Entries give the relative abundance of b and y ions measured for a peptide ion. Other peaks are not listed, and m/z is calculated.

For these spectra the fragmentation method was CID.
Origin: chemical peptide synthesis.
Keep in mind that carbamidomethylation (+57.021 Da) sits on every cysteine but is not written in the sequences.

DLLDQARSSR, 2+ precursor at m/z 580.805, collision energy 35
523.291 [100] y9²⁺
352.694 [47] y6²⁺
349.183 [4] y3
229.118 [4] b2
986.490 [4] b9
410.207 [4] y7²⁺
466.749 [3] y8²⁺
812.426 [2] b7
899.458 [2] b8
175.119 [2] y1
505.284 [1] y4
342.202 [1] b3
262.151 [1] y2
457.229 [1] b4
819.407 [1] y7
656.325 [1] b6
704.380 [1] y6
288.664 [1] y5²⁺
450.233 [1] b8²⁺
493.749 [1] b9²⁺
576.321 [1] y5
932.491 [1] y8

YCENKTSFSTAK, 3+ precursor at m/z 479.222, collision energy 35
556.783 [100] y10²⁺
636.798 [100] y11²⁺
640.330 [45] y6
553.298 [36] y5
324.101 [34] b2
695.282 [23] b5
406.230 [19] y4
741.378 [18] y7
492.261 [14] y9²⁺
453.144 [12] b3
398.668 [9] b6²⁺
371.193 [6] y7²⁺
442.184 [6] b7²⁺
567.187 [6] b4
277.153 [4] y5²⁺
435.240 [4] y8²⁺
319.198 [3] y3
147.113 [3] y1
320.669 [3] y6²⁺
559.235 [3] b9²⁺
515.719 [3] b8²⁺
348.145 [2] b5²⁺
796.329 [2] b6
883.361 [2] b7
218.150 [2] y2
645.277 [2] b11²⁺
609.758 [1] b10²⁺
869.473 [1] y8
983.516 [1] y9
1030.430 [1] b8
160.102 [1] y3²⁺
1117.462 [1] b9

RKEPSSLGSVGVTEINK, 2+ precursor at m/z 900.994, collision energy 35
827.942 [100] b16²⁺
1197.659 [68] b12
1041.569 [58] b10
1427.749 [50] b14
714.378 [45] b14²⁺
760.420 [45] y7
770.920 [45] b15²⁺
1540.833 [44] b15
1387.743 [41] y14
604.330 [38] y5
798.447 [28] b7
855.468 [26] b8
859.488 [23] y8
1003.542 [19] y10
414.246 [17] b3
1098.590 [16] b11
374.240 [15] y3
1298.706 [14] b13
942.500 [13] b9
503.282 [13] y4
599.333 [11] b12²⁺
703.398 [9] y6
1116.626 [8] y11
685.363 [8] b6
946.520 [7] y9
649.857 [7] b13²⁺
285.203 [6] b2
511.299 [6] b4
598.331 [6] b5
1203.658 [6] y12
822.944 [6] y16²⁺
261.156 [5] y2
1516.785 [4] y15
1654.876 [4] b16
1644.880 [4] y16
549.799 [4] b11²⁺
502.275 [3] y10²⁺
694.375 [2] y14²⁺
428.238 [2] b8²⁺
430.248 [2] y8²⁺
521.288 [2] b10²⁺
473.764 [1] y9²⁺
1290.690 [1] y13
602.333 [1] y12²⁺

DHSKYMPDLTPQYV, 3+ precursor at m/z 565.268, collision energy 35
707.327 [100] b12²⁺
788.859 [65] b13²⁺
789.885 [27] y13²⁺
281.150 [10] y2
594.771 [8] b10²⁺
506.261 [6] y4
544.247 [2] b9²⁺
643.298 [1] b11²⁺
487.705 [1] b8²⁺
607.309 [1] y5
1188.535 [1] b10
762.324 [1] b6
677.839 [1] y11²⁺
468.220 [1] b4
430.192 [1] b7²⁺
409.208 [1] y3
253.093 [1] b2
720.393 [1] y6
721.355 [1] y12²⁺
316.145 [1] b5²⁺
381.666 [1] b6²⁺
1087.488 [1] b9
340.125 [1] b3
631.283 [1] b5
859.377 [1] b7
932.472 [1] y8
835.420 [1] y7
974.404 [1] b8
1063.513 [1] y9
1226.576 [1] y10

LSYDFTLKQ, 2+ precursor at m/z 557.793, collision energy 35
914.462 [100] y7
968.509 [89] b8
751.398 [49] y6
840.414 [44] b7
636.372 [41] y5
457.735 [37] y7²⁺
489.303 [36] y4
275.171 [29] y2
201.123 [28] b2
479.214 [26] b4
1001.494 [25] y8
388.255 [20] y3
626.282 [14] b5
727.330 [13] b6
484.758 [12] b8²⁺
501.251 [6] y8²⁺
364.187 [3] b3
376.203 [2] y6²⁺
245.155 [1] y4²⁺

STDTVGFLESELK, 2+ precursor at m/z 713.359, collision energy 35
922.488 [100] y8
476.271 [25] y4
504.230 [24] b5
865.467 [15] y7
1021.556 [14] y9
950.447 [12] b9
405.162 [9] b4
1279.605 [9] b12
821.404 [8] b8
1237.631 [8] y11
1166.521 [7] b11
561.251 [7] b6
389.239 [6] y3
619.319 [6] y11²⁺
1122.604 [6] y10
1037.479 [5] b10
561.806 [4] y10²⁺
260.197 [4] y2
304.114 [3] b3
511.282 [2] y9²⁺
718.398 [2] y6
433.237 [1] y7²⁺
359.703 [1] y6²⁺
1338.679 [1] y12
708.320 [1] b7

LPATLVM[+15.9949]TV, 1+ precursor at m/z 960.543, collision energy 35
595.381 [100] b6
742.417 [82] b7
843.464 [80] b8
496.313 [34] b5
383.229 [26] b4
679.370 [22] y6
847.459 [19] y8
578.322 [9] y5
465.238 [7] y4
366.169 [6] y3
750.407 [4] y7
282.181 [1] b3

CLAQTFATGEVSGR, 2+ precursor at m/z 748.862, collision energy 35
705.353 [100] y7
1024.506 [88] y10
776.390 [86] y8
923.458 [80] y9
604.305 [67] y6
1223.601 [51] y12
462.233 [47] y9²⁺
1152.564 [43] y11
345.159 [39] b3
721.334 [38] b6
547.283 [35] y5
792.371 [32] b7
418.241 [31] y4
319.172 [24] y3
473.218 [23] b4
1079.483 [22] b10
574.265 [20] b5
1178.551 [17] b11
274.122 [16] b2
893.419 [16] b8
1265.583 [11] b12
1322.604 [10] b13
950.440 [8] b9
612.304 [7] y12²⁺
232.140 [6] y2
353.180 [2] y7²⁺
1336.686 [1] y13

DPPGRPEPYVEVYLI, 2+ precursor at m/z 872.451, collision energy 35
806.904 [100] b14²⁺
750.362 [52] b13²⁺
1336.653 [8] b12
749.358 [5] b7
1108.542 [4] b10
766.411 [4] y13²⁺
408.249 [3] y3
619.296 [3] b11²⁺
1237.585 [3] b11
1499.717 [3] b13
1221.640 [2] y10
735.429 [2] y6
995.545 [2] y8
636.360 [2] y5
1009.474 [1] b9
505.241 [1] b9²⁺
523.262 [1] b5
507.318 [1] y4
620.315 [1] b6
1531.816 [1] y13
846.410 [1] b8
1124.587 [1] y9
689.374 [1] y11²⁺
1434.763 [1] y12
245.186 [1] y2
717.885 [1] y12²⁺
1377.741 [1] y11
898.492 [1] y7
367.161 [1] b4
1628.868 [1] y14
423.709 [1] b8²⁺

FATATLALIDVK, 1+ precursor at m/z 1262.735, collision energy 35
771.497 [100] y7
658.413 [66] y6
789.451 [43] b8
587.376 [37] y5
1017.562 [35] b10
902.535 [30] b9
872.545 [23] y8
676.366 [21] b7
1116.630 [14] b11
474.292 [11] y4
605.329 [10] b6
1044.630 [10] y10
943.582 [5] y9
1115.667 [2] y11
492.245 [1] b5
361.208 [1] y3
391.198 [1] b4

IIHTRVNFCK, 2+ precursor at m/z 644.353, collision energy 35
531.269 [100] y8²⁺
981.563 [26] b8
924.472 [21] y7
571.300 [21] b9²⁺
587.811 [18] y9²⁺
1061.531 [17] y8
834.494 [17] b7
621.383 [15] b5
307.143 [14] y2
364.234 [12] b3
454.212 [10] y3
823.424 [9] y6
568.255 [9] y4
1141.594 [8] b9
720.452 [8] b6
667.323 [7] y5
491.285 [6] b8²⁺
465.282 [4] b4
462.740 [2] y7²⁺
417.751 [2] b7²⁺
227.175 [2] b2
334.165 [1] y5²⁺
360.729 [1] b6²⁺
1174.615 [1] y9